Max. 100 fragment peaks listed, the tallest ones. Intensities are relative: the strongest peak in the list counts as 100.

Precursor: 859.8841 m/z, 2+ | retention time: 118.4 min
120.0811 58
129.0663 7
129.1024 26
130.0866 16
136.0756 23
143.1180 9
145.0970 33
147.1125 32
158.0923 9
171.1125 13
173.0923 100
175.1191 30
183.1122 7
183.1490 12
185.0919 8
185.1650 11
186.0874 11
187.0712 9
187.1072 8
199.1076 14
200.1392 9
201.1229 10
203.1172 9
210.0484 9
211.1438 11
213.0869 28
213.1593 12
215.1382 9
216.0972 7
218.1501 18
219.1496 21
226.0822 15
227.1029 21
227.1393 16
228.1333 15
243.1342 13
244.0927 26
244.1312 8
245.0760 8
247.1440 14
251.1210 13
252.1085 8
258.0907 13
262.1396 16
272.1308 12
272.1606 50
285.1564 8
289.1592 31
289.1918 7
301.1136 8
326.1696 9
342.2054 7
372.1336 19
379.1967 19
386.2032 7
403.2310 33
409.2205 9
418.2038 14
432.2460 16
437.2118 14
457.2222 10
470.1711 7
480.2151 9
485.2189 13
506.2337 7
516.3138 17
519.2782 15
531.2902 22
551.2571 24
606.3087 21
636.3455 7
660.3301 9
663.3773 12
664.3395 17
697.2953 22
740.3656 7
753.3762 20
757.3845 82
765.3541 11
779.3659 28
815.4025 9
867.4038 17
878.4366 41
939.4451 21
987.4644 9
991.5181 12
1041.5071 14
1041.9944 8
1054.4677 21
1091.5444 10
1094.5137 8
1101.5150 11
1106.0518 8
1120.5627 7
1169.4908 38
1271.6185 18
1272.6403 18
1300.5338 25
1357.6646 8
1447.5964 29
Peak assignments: 147.1125 = y1; 262.1396 = y2; 432.2460 = y4; 519.2782 = y5; 606.3087 = y6; 753.3762 = y7; 939.4451 = y9; 1054.4677 = y10; 1169.4908 = y11; 1300.5338 = y12; 1447.5964 = y13; 173.0923 = b2; 272.1606 = b3; 129.1024 = y1-H2O; 130.0866 = y1-NH3; 244.1312 = y2-H2O; 145.0970 = a2; 120.0811 = imm F
Best match: TAVFMDDGEFSSGLDK, 0.99
PTMs: none
Calculated mass: 1717.7505 Da
Precursor error: +1.8 ppm
Bond coverage: 12 of 15
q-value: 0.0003
Source protein: Cullin-2 (cul-2, Q17390)
Protein's organism: Caenorhabditis elegans
Residues the ladder does not order: T1-A2, G8-E9, G13-L14

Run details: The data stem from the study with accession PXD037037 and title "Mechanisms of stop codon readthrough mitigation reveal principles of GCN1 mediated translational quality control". The study's record names Caenorhabditis elegans and Homo sapiens. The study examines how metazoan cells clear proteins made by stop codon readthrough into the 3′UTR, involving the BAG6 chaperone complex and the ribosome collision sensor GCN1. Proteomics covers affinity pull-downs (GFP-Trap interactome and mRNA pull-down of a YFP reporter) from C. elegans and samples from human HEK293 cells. Digested with trypsin. Acquired on Q Exactive HF with HCD.